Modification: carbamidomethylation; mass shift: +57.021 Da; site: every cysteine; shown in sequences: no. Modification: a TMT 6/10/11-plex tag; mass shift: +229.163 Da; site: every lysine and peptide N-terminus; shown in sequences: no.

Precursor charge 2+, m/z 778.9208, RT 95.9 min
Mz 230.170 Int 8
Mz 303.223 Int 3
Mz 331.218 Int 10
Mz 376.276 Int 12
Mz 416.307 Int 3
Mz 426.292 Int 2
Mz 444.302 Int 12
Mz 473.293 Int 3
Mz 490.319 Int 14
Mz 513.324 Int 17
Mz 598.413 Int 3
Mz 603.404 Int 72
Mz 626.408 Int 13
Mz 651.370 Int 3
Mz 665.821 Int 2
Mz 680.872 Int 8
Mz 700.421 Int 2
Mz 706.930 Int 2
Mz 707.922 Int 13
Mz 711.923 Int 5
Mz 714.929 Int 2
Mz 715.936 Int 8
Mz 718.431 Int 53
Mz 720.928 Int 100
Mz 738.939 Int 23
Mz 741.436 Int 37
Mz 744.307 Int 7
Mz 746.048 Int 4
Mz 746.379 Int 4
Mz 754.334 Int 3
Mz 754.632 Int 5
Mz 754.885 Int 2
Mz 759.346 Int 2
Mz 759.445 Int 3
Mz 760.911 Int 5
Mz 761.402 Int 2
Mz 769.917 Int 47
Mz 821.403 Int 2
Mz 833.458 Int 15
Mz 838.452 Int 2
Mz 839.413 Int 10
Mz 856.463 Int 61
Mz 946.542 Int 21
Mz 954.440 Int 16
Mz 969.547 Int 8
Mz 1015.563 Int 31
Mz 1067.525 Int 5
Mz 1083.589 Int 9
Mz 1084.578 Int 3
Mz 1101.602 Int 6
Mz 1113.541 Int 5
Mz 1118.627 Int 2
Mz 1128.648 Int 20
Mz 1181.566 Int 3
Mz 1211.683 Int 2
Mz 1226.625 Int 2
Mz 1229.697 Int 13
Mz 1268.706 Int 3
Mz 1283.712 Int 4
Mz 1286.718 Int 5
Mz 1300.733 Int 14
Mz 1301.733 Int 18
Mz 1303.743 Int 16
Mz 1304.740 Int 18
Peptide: TIS(ph)LDDINK
Chance of being right: 99%
Formula: C59[13C]8H116N13[15N]2O24P; Error: +0.4 ppm; Share of listed intensity explained: 63%; Bond coverage: 8 of 8; Species: Plasmodium falciparum; Neutral mass: 1555.827 Da; Residues the ladder does not order: none
Assigned peaks: cleaved tag 230.17; a(1) 303.22; b(1) 331.22; y(1) 376.28; a(2) 416.31; b(2)-H2O 426.29; b(2) 444.30; y(2)-NH3 473.29; y(2) 490.32; b(3)-H3PO4 513.32; y(3) 603.40; b(4)-H3PO4 626.41; y(4)-H2O 700.42; y(4) 718.43; b(5)-H3PO4 741.44; p-H2O²⁺ 769.92; b(5)-H2O 821.40; y(5) 833.46; b(5) 839.41; b(6)-H3PO4 856.46; y(6) 946.54; b(6) 954.44; b(7)-H3PO4 969.55; y(7)-H3PO4 1015.56; b(7) 1067.53; b(8)-H3PO4 1083.59; y(7) 1113.54; y(8)-H3PO4 1128.65; b(8) 1181.57; y(8) 1226.63

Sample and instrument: The biological source of the sample is Plasmodium falciparum 3D7. Conditions of this sample: strain: 3D7 DiCre PP7-HA:loxP; material: schizonts (saponin-lysed parasite pellet); medium: RPMI 1640 with Albumax II in human erythrocytes; extract: SMOAC phosphopeptide enrichment, basic reversed-phase fractionation; tmt channels: vehicle (DMSO) vs rapamycin-induced PP7 disruption, 5 each; fraction: fraction 4. Proteins were cut into peptides with trypsin. Data were collected with CID fragmentation on Orbitrap Eclipse.